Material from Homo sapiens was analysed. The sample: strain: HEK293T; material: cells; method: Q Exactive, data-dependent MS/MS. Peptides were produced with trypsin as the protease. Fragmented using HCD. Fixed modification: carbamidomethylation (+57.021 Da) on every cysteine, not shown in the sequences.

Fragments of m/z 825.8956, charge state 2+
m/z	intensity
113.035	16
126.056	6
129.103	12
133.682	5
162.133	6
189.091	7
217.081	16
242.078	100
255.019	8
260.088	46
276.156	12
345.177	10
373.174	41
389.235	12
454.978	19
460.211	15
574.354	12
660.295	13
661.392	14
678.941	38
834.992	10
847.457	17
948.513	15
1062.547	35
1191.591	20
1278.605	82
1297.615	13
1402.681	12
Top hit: (carb)-SEISENTDASGKIEK
How sure: very high
Elemental formula: C66H111N19O30
Calculated monoisotopic mass: 1649.7744 Da
Mass error: +1.3 ppm
Matched intensity: 75%
Backbone bonds with an ion: 10 of 14
Protein: LIM domain and actin-binding protein 1 (LIMA1, Q9UHB6)
Order taken from the database: S1-E2, D8-A9, G11-K12, E14-K15
Labelled peaks: 129.10 = y1-H2O; 217.08 = int SE; 242.08 = b2-H2O; 260.09 = b2; 276.16 = y2; 345.18 = a3; 373.17 = b3; 389.24 = y3; 460.21 = b4; 574.35 = y5; 661.39 = y6; 847.46 = y8; 948.51 = y9; 1062.55 = y10; 1191.59 = y11; 1278.61 = y12